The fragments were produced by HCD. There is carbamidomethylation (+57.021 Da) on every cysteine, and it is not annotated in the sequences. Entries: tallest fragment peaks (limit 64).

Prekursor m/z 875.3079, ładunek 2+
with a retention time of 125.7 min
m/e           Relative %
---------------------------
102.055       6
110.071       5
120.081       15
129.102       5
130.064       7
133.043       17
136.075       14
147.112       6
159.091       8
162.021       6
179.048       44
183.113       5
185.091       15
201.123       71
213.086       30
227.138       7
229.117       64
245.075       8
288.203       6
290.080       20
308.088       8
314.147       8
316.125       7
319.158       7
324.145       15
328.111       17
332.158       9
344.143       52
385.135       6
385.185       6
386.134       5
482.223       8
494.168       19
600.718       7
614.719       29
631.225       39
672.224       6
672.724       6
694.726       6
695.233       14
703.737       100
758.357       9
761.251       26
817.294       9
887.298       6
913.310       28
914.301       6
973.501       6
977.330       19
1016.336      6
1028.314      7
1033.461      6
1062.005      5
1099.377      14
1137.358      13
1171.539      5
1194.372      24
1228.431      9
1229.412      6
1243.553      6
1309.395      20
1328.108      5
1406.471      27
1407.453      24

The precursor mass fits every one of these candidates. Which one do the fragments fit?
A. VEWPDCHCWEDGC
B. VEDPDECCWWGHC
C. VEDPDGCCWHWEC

Best fit: C

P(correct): 99%
Fragment annotation:
m/z 179.048: y1+ +C
m/z 308.088: y2+ +E
m/z 494.168: y3+ +W
m/z 631.225: y4+ +H
m/z 817.294: y5+ +W
m/z 977.330: y6+ +C
m/z 1137.358: y7+ +C
m/z 1194.372: y8+ +G
m/z 1309.395: y9+ +D
m/z 1406.471: y10+ +P
m/z 703.737: y10++
m/z 761.251: y11++ +D
m/z 229.117: b2+ +VE
m/z 344.143: b3+ +D
m/z 290.080: y2-H2O+
m/z 694.726: y10-H2O++
m/z 201.123: a2+
m/z 185.091: internal DP-CO
m/z 213.086: internal DP
m/z 245.075: internal ED
m/z 316.125: internal WE
m/z 324.145: internal WH
m/z 328.111: internal DPD
m/z 385.135: internal DPDG
m/z 102.055: immonium E
m/z 110.071: immonium H
m/z 133.043: immonium C(cam)
m/z 159.091: immonium W